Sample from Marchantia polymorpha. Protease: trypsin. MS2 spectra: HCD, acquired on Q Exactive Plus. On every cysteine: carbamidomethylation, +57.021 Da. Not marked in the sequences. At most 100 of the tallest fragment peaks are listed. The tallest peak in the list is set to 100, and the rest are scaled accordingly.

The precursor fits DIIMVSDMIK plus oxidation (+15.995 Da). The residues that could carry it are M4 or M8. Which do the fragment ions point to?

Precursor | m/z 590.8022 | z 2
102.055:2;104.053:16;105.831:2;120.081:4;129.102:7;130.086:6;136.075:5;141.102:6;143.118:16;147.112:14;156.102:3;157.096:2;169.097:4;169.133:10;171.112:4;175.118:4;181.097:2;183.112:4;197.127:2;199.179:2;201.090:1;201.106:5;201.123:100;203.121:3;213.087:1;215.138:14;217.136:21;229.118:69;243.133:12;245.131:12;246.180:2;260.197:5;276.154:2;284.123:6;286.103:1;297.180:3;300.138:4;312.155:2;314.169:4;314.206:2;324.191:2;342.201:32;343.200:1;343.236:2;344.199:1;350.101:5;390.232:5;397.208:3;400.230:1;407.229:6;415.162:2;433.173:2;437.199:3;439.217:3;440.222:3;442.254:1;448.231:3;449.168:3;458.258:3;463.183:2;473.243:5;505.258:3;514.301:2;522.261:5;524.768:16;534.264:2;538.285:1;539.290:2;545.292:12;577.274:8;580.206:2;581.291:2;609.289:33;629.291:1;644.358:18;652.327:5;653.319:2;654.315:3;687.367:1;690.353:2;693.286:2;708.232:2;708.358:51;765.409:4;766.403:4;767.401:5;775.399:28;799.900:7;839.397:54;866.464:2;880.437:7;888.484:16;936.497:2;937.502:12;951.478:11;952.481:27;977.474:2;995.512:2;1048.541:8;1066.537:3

The evidence from y3 at 407.229, y5 at 609.289 and y6 at 708.358 fits M8 and not M4. Localized to M8: DIIMVSDM(+15.99)IK.

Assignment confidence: 0.99
Fragment assignments:
ion	m/z
y1	147.11
y2	260.20
y3	407.23
y4	522.26
y5	609.29
y6	708.36
y7	839.40
y8	952.48
b2	229.12
b3	342.20
b4	473.24
y1-H2O	129.10
y1-NH3	130.09
y3-CH4SO	343.24
y4-CH4SO	458.26
y5-CH4SO	545.29
y6-CH4SO	644.36
y6-H2O	690.35
y7-CH4SO	775.40
y8-CH4SO	888.48
y9-NH3	1048.54
y9-NH3^2	524.77
b3-H2O	324.19
a2	201.12
a3	314.21
int(IM-CO)	217.14
int(IM)	245.13
int(IMV)	344.20
int(SDM(+15.99))	350.10
int(MVSD)	433.17
int(VSDM(+15.99))	449.17
int(SDM(+15.99)I)	463.18
immonium M	104.05